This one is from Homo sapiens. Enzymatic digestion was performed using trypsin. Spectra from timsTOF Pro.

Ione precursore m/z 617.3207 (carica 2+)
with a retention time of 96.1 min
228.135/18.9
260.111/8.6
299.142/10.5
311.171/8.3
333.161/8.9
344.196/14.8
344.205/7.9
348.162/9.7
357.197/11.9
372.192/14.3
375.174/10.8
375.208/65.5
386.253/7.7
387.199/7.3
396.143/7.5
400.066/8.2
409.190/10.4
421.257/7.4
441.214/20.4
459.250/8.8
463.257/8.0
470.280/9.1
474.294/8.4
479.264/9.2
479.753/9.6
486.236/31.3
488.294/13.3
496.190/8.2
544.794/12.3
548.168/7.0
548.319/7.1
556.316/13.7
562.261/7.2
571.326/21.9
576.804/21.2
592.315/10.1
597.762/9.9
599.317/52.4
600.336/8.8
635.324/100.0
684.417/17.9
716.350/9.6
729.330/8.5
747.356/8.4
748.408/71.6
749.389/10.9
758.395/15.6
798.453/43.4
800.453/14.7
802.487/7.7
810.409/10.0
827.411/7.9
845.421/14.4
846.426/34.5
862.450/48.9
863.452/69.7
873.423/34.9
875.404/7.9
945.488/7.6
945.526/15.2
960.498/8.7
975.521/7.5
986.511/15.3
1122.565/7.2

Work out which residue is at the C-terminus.
The residue is lysine (K).

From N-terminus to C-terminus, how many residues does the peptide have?
Length: 10 residues.

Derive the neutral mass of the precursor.
Evaluating 2 × (m/z − 1.00728) gives 1232.627 Da.

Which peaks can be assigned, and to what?
* 375.208 = y3 +PMK
* 488.294 = y4 +L
* 635.324 = y5 +M[Oxidation]
* 748.408 = y6 +L
* 862.450 = y7 +N
* 975.521 = y8 +I
* 372.192 = b3 +[Gln->pyro-Glu]-QFI
* 486.236 = b4 +N
* 599.317 = b5 +L
* 357.197 = y3-H2O
* 470.280 = y4-H2O
* 798.453 = y7-CH4SO
* 845.421 = y7-NH3
* 479.753 = y8-NH3 2+
* 729.330 = b6-NH3
* 344.196 = a3
* 571.326 = a5

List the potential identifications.
* [Gln->pyro-Glu]-QFINLM[Oxidation]LPMK	0.99